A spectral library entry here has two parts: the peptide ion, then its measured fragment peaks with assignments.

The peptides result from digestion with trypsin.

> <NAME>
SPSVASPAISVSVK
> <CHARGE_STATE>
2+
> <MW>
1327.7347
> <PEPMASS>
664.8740
1309.668/8
1271.700/8
1247.666/7
1144.659/36 y12
1124.557/11
1057.627/24 y11
958.557/100 y10
940.550/7 y10-H2O
887.520/68 y9
841.407/32
839.387/6
800.489/85 y8
646.321/21
632.399/8 y6
628.310/8
621.356/12 y13++
614.326/7
608.339/6
537.305/9
519.313/21 y5
513.332/15
442.230/13 b5
424.222/10 b5-H2O
371.193/9 b4
369.215/8 SPAI internal
355.202/6
353.182/22 b4-H2O
343.201/12 a4
335.170/9
333.213/11 y3
327.180/11
325.177/12
318.179/15
284.159/12 PSV internal
282.179/8
281.183/7
272.125/28 b3
266.148/10 PSV-H2O internal
258.145/6 SVA internal
256.141/12
254.114/47 b3-H2O
244.135/9
242.162/8
240.133/7 SVA-H2O internal
234.143/7
228.126/9
226.123/7
201.123/8 IS internal
187.107/15 SV internal
185.097/46
183.113/7 IS-H2O internal
177.102/6
175.119/8
174.158/20
171.089/20
169.099/7 PA internal
159.105/19
157.099/43 a2
147.108/23
136.074/11
129.102/75 y1-H2O
120.081/16
110.071/17
103.124/6
END
Estimated confidence: firm, 99%

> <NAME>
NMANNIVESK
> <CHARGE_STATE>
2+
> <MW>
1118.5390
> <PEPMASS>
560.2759
1504.652/6
1100.565/13
1064.573/10
1023.454/13
1015.489/35
945.479/7
909.371/28
906.343/21
884.434/7
874.465/88 y8
857.430/11 y8-NH3
814.432/9
803.428/39 y7
689.387/14 y6
674.299/7
627.329/9
575.343/11 y5
542.287/10
462.258/29 y4
413.215/14 ANNI internal
363.186/22 y3
345.186/19
342.174/11
317.131/12 b3
300.129/16 ANN internal
289.163/16
285.206/23
283.115/11
251.122/7
246.096/30
244.141/23
242.152/7
234.145/31 y2
231.133/6
231.099/19
229.094/30
226.125/17
218.098/54 a2
213.125/9
207.116/21
203.103/23
201.146/18
201.102/20
199.121/17
187.102/12
185.146/22
183.124/22
175.114/29
173.099/28
170.092/82
159.079/15
157.120/11
155.087/22
153.069/15
147.105/35
145.093/19
141.087/10
136.074/24
130.072/27
129.101/100 y1-H2O
127.078/20
120.078/24
112.091/7
110.070/57
END
Estimated confidence: firm, 99%